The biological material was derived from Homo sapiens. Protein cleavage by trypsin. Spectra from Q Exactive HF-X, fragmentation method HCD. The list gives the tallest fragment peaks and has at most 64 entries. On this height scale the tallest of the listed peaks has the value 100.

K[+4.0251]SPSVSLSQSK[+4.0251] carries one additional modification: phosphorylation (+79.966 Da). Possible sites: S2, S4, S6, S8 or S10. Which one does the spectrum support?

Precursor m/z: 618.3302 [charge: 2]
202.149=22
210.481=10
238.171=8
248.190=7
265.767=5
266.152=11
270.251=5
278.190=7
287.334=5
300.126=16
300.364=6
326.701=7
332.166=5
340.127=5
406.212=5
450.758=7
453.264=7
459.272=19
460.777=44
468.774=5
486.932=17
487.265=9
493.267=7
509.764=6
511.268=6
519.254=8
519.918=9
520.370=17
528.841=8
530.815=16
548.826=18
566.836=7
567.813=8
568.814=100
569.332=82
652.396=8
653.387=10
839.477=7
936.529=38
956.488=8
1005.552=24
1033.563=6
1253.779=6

The peptide is K[+4.0251]S[+79.9663]PSVSLSQSK[+4.0251]; the site is S2. Fits S2, not S4: b2 at 300.126, y8 at 839.477 and y9 at 936.529. Agreement with b2 at 300.126, y6 at 653.387 and y9 at 936.529 is found for S2 but not for S6. ion(s): b2 at 300.126, y6 at 653.387 and y9 at 936.529 | fits: S2 | does not fit: S8.

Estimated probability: 0.99
Peak labels: 202.149 is b2-H3PO4, 238.171 is y2, 300.126 is b2, 450.758 is b9-H3PO4++, 453.264 is y4, 468.774 is y9++, 569.332 is precursor-H3PO4++, 653.387 is y6, 839.477 is y8, 936.529 is y9, 1005.552 is y10-H3PO4